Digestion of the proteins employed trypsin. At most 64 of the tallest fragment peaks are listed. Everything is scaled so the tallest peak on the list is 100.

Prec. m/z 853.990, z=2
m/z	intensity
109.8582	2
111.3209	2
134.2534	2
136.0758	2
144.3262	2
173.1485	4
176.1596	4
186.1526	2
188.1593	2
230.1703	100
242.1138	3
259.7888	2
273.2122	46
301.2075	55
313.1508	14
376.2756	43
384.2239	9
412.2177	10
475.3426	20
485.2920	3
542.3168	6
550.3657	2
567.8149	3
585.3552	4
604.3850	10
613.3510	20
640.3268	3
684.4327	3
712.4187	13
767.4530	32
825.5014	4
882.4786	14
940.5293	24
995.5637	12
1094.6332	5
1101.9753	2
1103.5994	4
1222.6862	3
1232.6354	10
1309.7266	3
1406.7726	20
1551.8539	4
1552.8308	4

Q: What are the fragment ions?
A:
y1: 376.2756
y2: 475.3426
y3: 604.3850
y4: 767.4530
y5: 882.4786
y6: 995.5637
y7: 1094.6332
y9: 1222.6862
y10: 1309.7266
y11: 1406.7726
b1: 301.2075
b3: 485.2920
b4: 542.3168
b5: 613.3510
b6: 712.4187
b7: 825.5014
b8: 940.5293
b9: 1103.5994
b10: 1232.6354
a1: 273.2122
a5: 585.3552
PSG internal: 242.1138
PSGA internal: 313.1508
PSGAV internal: 412.2177
imm Y: 136.0758
intact tag: 230.1703

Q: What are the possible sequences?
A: [+229.1629]-APSGAVLDYEVK[+229.1629] - near certain

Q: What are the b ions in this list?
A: b1, b3, b4, b5, b6, b7, b8, b9 and b10.

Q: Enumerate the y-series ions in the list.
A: y1, y2, y3, y4, y5, y6, y7, y9, y10 and y11.

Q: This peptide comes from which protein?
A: Ephrin type-B receptor 4 (EPHB4, P54760), residues 459 to 470.